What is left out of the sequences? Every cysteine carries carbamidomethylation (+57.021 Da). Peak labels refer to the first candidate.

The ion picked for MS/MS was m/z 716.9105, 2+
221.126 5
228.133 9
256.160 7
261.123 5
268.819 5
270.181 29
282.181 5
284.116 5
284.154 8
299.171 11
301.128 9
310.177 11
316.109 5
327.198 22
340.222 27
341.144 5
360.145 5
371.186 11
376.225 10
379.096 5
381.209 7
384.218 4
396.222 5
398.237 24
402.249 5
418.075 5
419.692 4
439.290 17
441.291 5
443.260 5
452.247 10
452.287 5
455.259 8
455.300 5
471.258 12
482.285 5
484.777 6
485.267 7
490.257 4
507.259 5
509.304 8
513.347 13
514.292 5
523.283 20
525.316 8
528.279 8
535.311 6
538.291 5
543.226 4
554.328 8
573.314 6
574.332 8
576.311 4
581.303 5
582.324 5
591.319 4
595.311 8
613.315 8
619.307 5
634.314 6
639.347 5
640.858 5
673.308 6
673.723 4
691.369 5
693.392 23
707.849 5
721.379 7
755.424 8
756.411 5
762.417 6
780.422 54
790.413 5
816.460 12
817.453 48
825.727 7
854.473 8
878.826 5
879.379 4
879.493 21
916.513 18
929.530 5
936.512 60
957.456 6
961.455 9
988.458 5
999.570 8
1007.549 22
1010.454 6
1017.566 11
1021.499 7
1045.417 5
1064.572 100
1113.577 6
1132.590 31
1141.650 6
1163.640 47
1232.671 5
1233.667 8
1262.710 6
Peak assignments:
  228.133 internal-VGA
  270.181 b3
  310.177 y2
  381.209 y3
  452.247 y4
  523.283 y5
  554.328 b7
  573.314 y13-H2O^2
  582.324 y13^2
  693.392 y7
  762.417 y8-H2O
  780.422 y8
  879.493 y9
  936.512 y10
  1007.549 y11
  1064.572 y12
  1163.640 y13
  1262.710 y14
First choice: VAVVGAGVSGLAAAYK [secure]
Chemical formula: C65H109N17O19
Monoisotopic mass: 1431.8086 Da
Precursor mass error: -1.5 ppm
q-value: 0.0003

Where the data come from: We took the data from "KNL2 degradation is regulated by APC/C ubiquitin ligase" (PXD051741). The sample material stems from Arabidopsis thaliana. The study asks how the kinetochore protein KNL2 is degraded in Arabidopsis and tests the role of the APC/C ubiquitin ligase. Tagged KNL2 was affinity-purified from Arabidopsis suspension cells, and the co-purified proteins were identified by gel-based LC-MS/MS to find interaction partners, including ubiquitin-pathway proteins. The sample: extract: IgG bead affinity purification, in-gel tryptic digest. Protease for the digest: trypsin. The instrument used was maXis.